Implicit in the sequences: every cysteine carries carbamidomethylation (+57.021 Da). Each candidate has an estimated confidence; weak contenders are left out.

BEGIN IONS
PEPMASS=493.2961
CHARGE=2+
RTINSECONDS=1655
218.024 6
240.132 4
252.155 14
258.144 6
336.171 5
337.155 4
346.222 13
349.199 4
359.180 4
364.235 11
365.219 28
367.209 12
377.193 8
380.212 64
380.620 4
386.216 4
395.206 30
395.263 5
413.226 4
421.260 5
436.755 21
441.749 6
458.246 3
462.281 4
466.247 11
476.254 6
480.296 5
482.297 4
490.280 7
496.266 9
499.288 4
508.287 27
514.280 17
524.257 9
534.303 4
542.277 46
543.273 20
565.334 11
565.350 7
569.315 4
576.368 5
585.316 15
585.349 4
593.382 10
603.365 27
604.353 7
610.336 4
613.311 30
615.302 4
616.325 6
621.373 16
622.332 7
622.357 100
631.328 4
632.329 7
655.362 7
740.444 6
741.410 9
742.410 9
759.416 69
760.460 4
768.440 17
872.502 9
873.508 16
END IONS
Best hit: LLHGSIFAK [99%]
Mods: none | Formula: C47H76N12O11 | Calculated mass: 984.5757 Da | Bonds covered: 7 of 8 | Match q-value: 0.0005 | Neutral mass: 984.578 Da
Interpreted peaks:
m/z 258.144: int(GSI)
m/z 346.222: b3-H2O
m/z 364.235: b3
m/z 365.219: y3
m/z 380.212: y7(2+)
m/z 395.206: int(LHGS)
m/z 421.260: b4
m/z 436.755: y8(2+)
m/z 480.296: a5
m/z 490.280: b5-H2O
m/z 508.287: b5
m/z 565.334: y5
m/z 593.382: a6
m/z 603.365: b6-H2O
m/z 621.373: b6
m/z 622.357: y6
m/z 740.444: a7
m/z 741.410: y7-H2O
m/z 759.416: y7
m/z 768.440: b7
m/z 872.502: y8

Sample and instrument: In terms of species, the sample is from Adineta vaga. Proteins were digested with trypsin. Spectrometer: timsTOF Pro.